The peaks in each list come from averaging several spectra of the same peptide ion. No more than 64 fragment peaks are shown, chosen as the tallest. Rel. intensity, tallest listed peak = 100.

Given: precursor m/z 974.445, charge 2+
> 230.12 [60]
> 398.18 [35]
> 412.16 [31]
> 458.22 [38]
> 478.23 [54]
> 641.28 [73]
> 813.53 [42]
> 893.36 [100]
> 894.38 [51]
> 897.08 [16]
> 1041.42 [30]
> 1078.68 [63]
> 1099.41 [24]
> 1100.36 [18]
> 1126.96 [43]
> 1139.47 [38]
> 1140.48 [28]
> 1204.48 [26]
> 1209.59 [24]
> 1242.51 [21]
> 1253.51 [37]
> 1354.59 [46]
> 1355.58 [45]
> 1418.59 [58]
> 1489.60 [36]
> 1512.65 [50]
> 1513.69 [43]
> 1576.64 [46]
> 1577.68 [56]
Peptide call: GVTLSATN[Deamidated]YM[Oxidation]HDYMVTK (90%)
Formula: C84H130N20O29S2; Explained intensity: 35%
Peak assignments:
> 230.12 [60] = a3
> 398.18 [35] = ?
> 412.16 [31] = ?
> 458.22 [38] = b5
> 478.23 [54] = y4
> 641.28 [73] = y5
> 813.53 [42] = ?
> 893.36 [100] = y7
> 894.38 [51] = y7 iso1
> 897.08 [16] = ?
> 1041.42 [30] = ?
> 1078.68 [63] = ?
> 1099.41 [24] = ?
> 1100.36 [18] = ?
> 1126.96 [43] = ?
> 1139.47 [38] = ?
> 1140.48 [28] = ?
> 1204.48 [26] = ?
> 1209.59 [24] = ?
> 1242.51 [21] = ?
> 1253.51 [37] = ?
> 1354.59 [46] = ?
> 1355.58 [45] = ?
> 1418.59 [58] = ?
> 1489.60 [36] = ?
> 1512.65 [50] = ?
> 1513.69 [43] = ?
> 1576.64 [46] = ?
> 1577.68 [56] = y13

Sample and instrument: Sample organism: Zea mays. The data were collected using HCD fragmentation. Fragment masses are of low resolution, good to about 0.5 m/z.